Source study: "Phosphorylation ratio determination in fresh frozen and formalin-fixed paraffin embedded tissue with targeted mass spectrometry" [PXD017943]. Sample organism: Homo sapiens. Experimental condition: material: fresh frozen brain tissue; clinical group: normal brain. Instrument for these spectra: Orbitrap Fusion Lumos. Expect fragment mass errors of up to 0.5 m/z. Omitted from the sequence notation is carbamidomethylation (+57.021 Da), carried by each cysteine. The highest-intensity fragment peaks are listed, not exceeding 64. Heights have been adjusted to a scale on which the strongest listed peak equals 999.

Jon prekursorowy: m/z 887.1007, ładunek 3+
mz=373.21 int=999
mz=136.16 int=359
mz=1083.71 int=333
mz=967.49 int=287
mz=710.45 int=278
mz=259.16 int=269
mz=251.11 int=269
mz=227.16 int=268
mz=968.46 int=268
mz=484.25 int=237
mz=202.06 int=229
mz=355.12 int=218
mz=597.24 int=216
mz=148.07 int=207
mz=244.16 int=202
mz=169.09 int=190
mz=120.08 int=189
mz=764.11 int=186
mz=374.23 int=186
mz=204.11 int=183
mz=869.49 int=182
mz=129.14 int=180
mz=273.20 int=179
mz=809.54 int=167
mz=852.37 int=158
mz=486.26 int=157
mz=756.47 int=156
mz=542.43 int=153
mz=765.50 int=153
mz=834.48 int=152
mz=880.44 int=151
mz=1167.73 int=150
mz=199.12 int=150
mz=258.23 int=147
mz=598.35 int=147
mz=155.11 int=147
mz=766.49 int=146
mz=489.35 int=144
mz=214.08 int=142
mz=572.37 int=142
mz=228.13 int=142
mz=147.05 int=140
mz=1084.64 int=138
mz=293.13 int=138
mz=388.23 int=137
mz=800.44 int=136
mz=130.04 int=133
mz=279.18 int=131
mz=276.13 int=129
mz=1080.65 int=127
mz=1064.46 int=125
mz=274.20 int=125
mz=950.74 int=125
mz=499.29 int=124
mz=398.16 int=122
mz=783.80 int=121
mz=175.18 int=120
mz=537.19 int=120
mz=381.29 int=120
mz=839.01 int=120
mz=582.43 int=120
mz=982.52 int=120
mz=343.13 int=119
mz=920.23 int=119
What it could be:
#1 NSAPEQELLVQDAT[Phospho]PVSNSLLPEK | 45%
#2 NSAPEQELLVQDATPVSNS[Phospho]LLPEK | 30%
#3 NSAPEQELLVQDATPVS[Phospho]NSLLPEK | 20%
The site of the modification is ambiguous.
Source protein: Glucose-fructose oxidoreductase domain-containing protein 1 (GFOD1, Q9NXC2)
Explained peaks for the first candidate:
mz=373.21 int=999 = y_3
mz=136.16 int=359 = unassigned
mz=1083.71 int=333 = y_10
mz=967.49 int=287 = unassigned
mz=710.45 int=278 = unassigned
mz=259.16 int=269 = y_2-17
mz=251.11 int=269 = unassigned
mz=227.16 int=268 = unassigned
mz=968.46 int=268 = unassigned
mz=484.25 int=237 = unassigned
mz=202.06 int=229 = b_2
mz=355.12 int=218 = unassigned
mz=597.24 int=216 = unassigned
mz=148.07 int=207 = unassigned
mz=244.16 int=202 = unassigned
mz=169.09 int=190 = unassigned
mz=120.08 int=189 = unassigned
mz=764.11 int=186 = unassigned
mz=374.23 int=186 = y_3+i
mz=204.11 int=183 = unassigned
mz=869.49 int=182 = b_8
mz=129.14 int=180 = y_1-18
mz=273.20 int=179 = b_3
mz=809.54 int=167 = unassigned
mz=852.37 int=158 = unassigned
mz=486.26 int=157 = y_4
mz=756.47 int=156 = b_7
mz=542.43 int=153 = y_10^2
mz=765.50 int=153 = unassigned
mz=834.48 int=152 = unassigned
mz=880.44 int=151 = unassigned
mz=1167.73 int=150 = unassigned
mz=199.12 int=150 = unassigned
mz=258.23 int=147 = y_2-18
mz=598.35 int=147 = unassigned
mz=155.11 int=147 = unassigned
mz=766.49 int=146 = unassigned
mz=489.35 int=144 = unassigned
mz=214.08 int=142 = unassigned
mz=572.37 int=142 = unassigned
mz=228.13 int=142 = unassigned
mz=147.05 int=140 = y_1
mz=1084.64 int=138 = y_10+i
mz=293.13 int=138 = unassigned
mz=388.23 int=137 = unassigned
mz=800.44 int=136 = y_7
mz=130.04 int=133 = unassigned
mz=279.18 int=131 = unassigned
mz=276.13 int=129 = y_2
mz=1080.65 int=127 = unassigned
mz=1064.46 int=125 = unassigned
mz=274.20 int=125 = unassigned
mz=950.74 int=125 = unassigned
mz=499.29 int=124 = b_5
mz=398.16 int=122 = unassigned
mz=783.80 int=121 = unassigned
mz=175.18 int=120 = unassigned
mz=537.19 int=120 = unassigned
mz=381.29 int=120 = unassigned
mz=839.01 int=120 = unassigned
mz=582.43 int=120 = y_5-17
mz=982.52 int=120 = b_9
mz=343.13 int=119 = unassigned
mz=920.23 int=119 = unassigned